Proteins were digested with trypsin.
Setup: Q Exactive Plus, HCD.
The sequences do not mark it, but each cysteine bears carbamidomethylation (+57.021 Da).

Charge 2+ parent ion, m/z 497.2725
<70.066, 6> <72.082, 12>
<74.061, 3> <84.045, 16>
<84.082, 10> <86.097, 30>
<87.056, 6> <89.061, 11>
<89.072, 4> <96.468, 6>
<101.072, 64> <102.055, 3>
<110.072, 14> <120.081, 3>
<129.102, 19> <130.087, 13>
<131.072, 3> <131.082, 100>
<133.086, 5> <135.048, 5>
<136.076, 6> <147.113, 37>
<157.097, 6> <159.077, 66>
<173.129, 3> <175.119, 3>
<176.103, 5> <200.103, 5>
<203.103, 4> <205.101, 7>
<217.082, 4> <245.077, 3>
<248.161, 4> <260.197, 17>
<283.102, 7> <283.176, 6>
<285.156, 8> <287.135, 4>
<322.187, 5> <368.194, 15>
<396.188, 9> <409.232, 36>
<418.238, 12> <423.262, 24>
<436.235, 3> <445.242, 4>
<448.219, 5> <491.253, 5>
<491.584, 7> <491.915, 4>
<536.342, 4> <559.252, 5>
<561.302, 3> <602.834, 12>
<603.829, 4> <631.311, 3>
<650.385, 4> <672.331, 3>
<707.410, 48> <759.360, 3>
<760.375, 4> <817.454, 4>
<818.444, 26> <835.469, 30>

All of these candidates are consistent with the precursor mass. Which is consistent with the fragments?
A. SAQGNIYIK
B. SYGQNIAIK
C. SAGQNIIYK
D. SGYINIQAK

Answer A: SAQGNIYIK.

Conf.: 99%
Assignments: a2 (131.082) | b2 (159.077) | Q immonium (101.072) | y6 (707.410) | y1 (147.113) | y7 (835.469) | L/I immonium (86.097) | y7-NH3 (818.444) | y3 (423.262) | y1-H2O (129.102) | y2 (260.197) | Q-NH3 immonium (84.045) | y1-NH3 (130.087) | y7^2 (418.238) | K-NH3 immonium (84.082) | internal GNI (285.156) | Y immonium (136.076) | N immonium (87.056) | internal AQ (200.103) | internal GNIY (448.219) | y8-NH3^2 (445.242) | b3 (287.135) | y5 (650.385) | y4 (536.342)